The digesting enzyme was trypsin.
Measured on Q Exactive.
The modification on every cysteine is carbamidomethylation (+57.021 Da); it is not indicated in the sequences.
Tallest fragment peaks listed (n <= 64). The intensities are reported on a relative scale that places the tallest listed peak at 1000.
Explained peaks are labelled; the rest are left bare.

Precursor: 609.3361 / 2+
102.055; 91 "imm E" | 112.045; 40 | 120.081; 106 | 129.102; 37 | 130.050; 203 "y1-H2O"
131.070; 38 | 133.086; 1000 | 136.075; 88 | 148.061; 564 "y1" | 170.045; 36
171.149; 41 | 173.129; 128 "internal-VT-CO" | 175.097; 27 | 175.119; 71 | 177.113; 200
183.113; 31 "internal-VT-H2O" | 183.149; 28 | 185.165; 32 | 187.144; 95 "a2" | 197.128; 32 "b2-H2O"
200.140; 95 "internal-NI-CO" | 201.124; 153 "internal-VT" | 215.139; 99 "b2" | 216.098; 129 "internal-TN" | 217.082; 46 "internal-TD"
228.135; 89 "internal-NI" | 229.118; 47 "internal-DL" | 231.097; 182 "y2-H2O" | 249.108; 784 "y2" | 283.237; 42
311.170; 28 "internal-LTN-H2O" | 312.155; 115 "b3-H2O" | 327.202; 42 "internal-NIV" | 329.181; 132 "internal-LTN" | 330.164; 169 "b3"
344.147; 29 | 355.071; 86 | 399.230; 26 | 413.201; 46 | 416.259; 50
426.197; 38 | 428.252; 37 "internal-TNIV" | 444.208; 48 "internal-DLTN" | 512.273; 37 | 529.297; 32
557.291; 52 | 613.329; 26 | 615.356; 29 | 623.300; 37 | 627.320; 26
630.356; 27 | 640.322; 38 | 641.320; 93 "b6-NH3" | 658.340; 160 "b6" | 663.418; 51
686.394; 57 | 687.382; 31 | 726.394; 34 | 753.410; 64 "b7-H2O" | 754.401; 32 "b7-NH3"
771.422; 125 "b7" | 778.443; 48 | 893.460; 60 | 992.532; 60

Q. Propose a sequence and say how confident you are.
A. LTDLTNIVVTE
Assignment confidence: 99%

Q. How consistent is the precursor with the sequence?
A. From the calculated m/z, 609.3348, an error of +2.1 ppm follows.

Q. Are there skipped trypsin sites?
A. No.

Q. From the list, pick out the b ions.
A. b2, b3, b6 and b7.

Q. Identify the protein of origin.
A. Antigen p83/100 (TPE_2735, S5ZR96, Treponema pedis), residues 556 to 566.